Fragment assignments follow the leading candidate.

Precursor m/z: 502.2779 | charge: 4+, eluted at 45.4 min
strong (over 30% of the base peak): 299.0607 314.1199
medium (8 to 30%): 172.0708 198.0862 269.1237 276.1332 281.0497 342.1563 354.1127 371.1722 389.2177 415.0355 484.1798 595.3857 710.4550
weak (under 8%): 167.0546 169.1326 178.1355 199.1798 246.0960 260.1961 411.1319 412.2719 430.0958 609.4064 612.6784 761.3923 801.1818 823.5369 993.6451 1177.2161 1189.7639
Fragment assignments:
172.07	b(2)
260.20	y(2)
412.27	y(7) 2+
595.39	y(11) 2+
609.41	y(5)
710.46	y(6)
823.54	y(7)
993.65	y(9)
1189.76	y(11)
Possible sequences: {"GNADDDTKPVGLLTHIVLK": "90%"}
PTMs: none
Elemental formula: C88H148N24O29
Calculated monoisotopic mass: 2005.0844 Da
Precursor error: -1.0 ppm
From protein: Pre-mycofactocin glycosyltransferase (mftF, A0QSC1)
Residues: 422-440
Taxon: Mycolicibacterium smegmatis
Order taken from the database: G1-N2, A3-K8, P9-V10, G11-L12, H15-V17, L18-K19

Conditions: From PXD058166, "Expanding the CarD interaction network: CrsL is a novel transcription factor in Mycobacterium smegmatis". The sample was prepared from Mycolicibacterium smegmatis. Proteolysis: trypsin. Instrument: Orbitrap Fusion Lumos, HCD.